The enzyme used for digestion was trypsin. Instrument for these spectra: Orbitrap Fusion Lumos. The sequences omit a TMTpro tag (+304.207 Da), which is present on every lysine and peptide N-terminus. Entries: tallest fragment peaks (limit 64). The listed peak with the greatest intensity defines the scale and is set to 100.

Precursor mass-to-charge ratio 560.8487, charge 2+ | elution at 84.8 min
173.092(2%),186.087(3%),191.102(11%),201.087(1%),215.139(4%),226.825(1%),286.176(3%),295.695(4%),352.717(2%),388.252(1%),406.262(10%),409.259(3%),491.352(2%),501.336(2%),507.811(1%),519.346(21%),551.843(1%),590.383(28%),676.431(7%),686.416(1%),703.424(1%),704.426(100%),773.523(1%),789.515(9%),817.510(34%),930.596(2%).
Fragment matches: 191.102 y2 +TA, 406.262 b1 +T, 519.346 b2 +I, 590.383 b3 +A, 704.426 b4 +N, 817.510 b5 +L, 930.596 b6 +L, 173.092 y2-H2O, 286.176 y3-H2O, 501.336 b2-H2O, 686.416 b4-H2O, 491.352 a2, 676.431 a4, 789.515 a5, 551.843 precursor-H2O++, 186.087 internal AN, 215.139 internal LT
Assignment: TIANLLTA (firm)
PTMs: only the fixed ones; Elemental formula: C44[13C]7H90N10[15N]2O15; Theoretical neutral mass: 1119.6824 Da; Precursor mass error: +0.4 ppm; Observed mass: 1119.683 Da